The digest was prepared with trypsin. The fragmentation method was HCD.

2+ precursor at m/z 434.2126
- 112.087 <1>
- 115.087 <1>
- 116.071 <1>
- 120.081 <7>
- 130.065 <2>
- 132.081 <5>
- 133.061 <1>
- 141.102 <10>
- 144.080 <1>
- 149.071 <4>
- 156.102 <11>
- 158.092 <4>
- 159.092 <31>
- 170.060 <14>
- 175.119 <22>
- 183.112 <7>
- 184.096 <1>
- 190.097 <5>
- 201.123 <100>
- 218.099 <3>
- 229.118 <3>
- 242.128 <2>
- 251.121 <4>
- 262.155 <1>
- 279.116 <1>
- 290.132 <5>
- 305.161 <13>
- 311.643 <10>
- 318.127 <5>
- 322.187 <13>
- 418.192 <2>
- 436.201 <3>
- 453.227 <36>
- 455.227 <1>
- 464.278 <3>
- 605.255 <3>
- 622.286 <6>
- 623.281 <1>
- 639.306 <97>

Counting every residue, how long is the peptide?
Number of residues: 6.

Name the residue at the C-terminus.
Arginine, R.

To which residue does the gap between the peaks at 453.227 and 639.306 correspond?
Spacing 186.079 -> tryptophan (W), residue mass 186.079.

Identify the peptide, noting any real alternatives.
DIWMFR (probable)

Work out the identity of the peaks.
a2 at 201.123, y4 at 639.306, y3 at 453.227, Imm-W at 159.092, y1 at 175.119, y2-NH3 at 305.161, y2 at 322.187, y4-NH3 2+ at 311.643, Imm-F at 120.081, y4-NH3 at 622.286, internal-WM-CO at 290.132, internal-WM at 318.127, y1-NH3 at 158.092, internal-MF-CO at 251.121, b2 at 229.118, y3-NH3 at 436.201, Imm-R-NH3 at 112.087, internal-MF at 279.116

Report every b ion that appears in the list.
b2.

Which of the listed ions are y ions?
y1, y2, y3 and y4.

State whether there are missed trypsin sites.
Zero missed sites.

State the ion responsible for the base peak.
The signal at m/z 201.123 is annotated a2: the first 2 residues (DI), charge 1+, minus CO.